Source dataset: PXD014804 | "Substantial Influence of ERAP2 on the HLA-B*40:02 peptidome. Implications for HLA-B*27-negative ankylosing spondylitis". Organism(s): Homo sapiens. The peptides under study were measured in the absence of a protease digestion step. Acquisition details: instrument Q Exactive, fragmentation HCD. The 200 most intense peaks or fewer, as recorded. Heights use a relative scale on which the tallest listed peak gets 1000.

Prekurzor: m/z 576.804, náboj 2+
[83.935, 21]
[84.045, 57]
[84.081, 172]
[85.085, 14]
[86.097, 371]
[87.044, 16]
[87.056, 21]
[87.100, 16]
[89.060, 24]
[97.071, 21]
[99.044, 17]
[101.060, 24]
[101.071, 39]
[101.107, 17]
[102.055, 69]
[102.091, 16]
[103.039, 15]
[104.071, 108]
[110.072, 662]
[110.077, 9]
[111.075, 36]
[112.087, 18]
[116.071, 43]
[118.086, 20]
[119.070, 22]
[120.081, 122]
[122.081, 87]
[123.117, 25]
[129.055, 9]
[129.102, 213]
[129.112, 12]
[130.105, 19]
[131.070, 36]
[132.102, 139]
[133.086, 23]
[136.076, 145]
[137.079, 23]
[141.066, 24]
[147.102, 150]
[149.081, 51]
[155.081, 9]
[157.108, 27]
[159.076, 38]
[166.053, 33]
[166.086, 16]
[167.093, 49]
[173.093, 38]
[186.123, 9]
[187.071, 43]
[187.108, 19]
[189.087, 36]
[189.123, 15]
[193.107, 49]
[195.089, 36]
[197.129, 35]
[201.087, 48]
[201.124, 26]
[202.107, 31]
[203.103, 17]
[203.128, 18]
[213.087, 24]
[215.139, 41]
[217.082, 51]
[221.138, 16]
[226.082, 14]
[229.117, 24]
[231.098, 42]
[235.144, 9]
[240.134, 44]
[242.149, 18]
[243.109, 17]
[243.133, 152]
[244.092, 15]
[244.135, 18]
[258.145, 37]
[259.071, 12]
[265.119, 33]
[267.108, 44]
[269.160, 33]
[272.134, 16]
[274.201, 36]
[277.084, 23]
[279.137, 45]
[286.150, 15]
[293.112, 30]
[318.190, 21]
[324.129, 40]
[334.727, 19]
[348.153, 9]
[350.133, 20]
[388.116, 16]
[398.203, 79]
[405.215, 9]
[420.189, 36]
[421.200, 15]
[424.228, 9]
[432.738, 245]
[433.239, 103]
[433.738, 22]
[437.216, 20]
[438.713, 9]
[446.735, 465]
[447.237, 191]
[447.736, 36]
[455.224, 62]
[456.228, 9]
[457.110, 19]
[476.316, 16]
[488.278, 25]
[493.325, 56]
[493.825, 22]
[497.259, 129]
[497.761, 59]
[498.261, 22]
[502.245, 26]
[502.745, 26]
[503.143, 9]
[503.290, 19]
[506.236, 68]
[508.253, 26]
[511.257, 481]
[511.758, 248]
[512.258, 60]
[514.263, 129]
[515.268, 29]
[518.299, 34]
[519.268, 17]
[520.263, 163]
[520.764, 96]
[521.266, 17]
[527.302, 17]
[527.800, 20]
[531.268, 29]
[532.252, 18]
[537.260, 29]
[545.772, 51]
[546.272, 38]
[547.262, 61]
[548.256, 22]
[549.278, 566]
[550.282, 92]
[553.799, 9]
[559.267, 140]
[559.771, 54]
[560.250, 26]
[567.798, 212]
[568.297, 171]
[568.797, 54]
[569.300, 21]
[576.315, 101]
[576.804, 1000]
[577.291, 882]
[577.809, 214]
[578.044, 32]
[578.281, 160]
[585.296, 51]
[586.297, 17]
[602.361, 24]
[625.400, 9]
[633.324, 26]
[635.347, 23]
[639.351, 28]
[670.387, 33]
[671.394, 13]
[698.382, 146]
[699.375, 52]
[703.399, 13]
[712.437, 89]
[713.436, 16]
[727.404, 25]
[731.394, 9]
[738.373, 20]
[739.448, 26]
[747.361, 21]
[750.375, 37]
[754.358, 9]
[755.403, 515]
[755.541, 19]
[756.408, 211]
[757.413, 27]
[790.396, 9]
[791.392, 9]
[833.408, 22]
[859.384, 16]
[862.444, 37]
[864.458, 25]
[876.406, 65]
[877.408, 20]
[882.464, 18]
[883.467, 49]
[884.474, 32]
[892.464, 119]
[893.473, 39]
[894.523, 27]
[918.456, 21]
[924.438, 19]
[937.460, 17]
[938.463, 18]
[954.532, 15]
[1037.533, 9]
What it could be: {"RELDALGHEL": "confident"}
Mods: none
Monoisotopic mass: 1151.5935 Da
Intensity explained: 47%
Cleavages seen: 7 of 9
Protein: BH3-interacting domain death agonist (BID, P55957)
Residues: 35-44
Observed mass: 1151.593 Da
Peak annotations: immonium E-H2O (84.045) | immonium L/I (86.097) | immonium L/I isotope (87.100) | immonium E (102.055) | immonium H (110.072) | immonium H isotope (111.075) | immonium R-NH3 (112.087) | a1+ (129.112) | y1+ (132.102) | internal-DA-CO (159.076) | internal-GH-CO (167.093) | internal-DA (187.071) | internal-GH (195.089) | internal-LD-CO (201.124) | internal-LD (229.117) | internal-ALG (242.149) | y2-H2O+ (243.133) | y2-H2O+ isotope (244.135) | internal-HE (267.108) | b2+ (286.150) | internal-GHE (324.129) | y3+ (398.203) | y4-H2O+ (437.216) | b8++ (446.735) | b8++ isotope (447.237) | b8++ 2nd isotope (447.736) | y4+ (455.224) | y4+ isotope (456.228) | b9-NH3++ (502.745) | b9++ (511.257) | b9++ isotope (511.758) | b9++ 2nd isotope (512.258) | b4+ (514.263) | b4+ isotope (515.268) | parent-H2O++ (567.798) | parent-H2O++ isotope (568.297) | parent-H2O++ 2nd isotope (568.797) | parent-H2O++ 3rd isotope (569.300) | parent++ (576.804) | b5+ (585.296) | b5+ isotope (586.297) | y6+ (639.351) | a6+ (670.387) | a6+ isotope (671.394) | b6+ (698.382) | b7-NH3+ (738.373) | b7+ (755.403) | b7+ isotope (756.408) | b7+ 2nd isotope (757.413) | b8+ (892.464) | b8+ isotope (893.473)
Likely also present: KEFIDNEM[Oxidation]L, charge 2, m/z 577.77; its peaks: b2+ (258.145) | y2+ (279.137) | b3+ (405.215) | b4+ (518.299) | b5+ (633.324) | b7+ (876.406)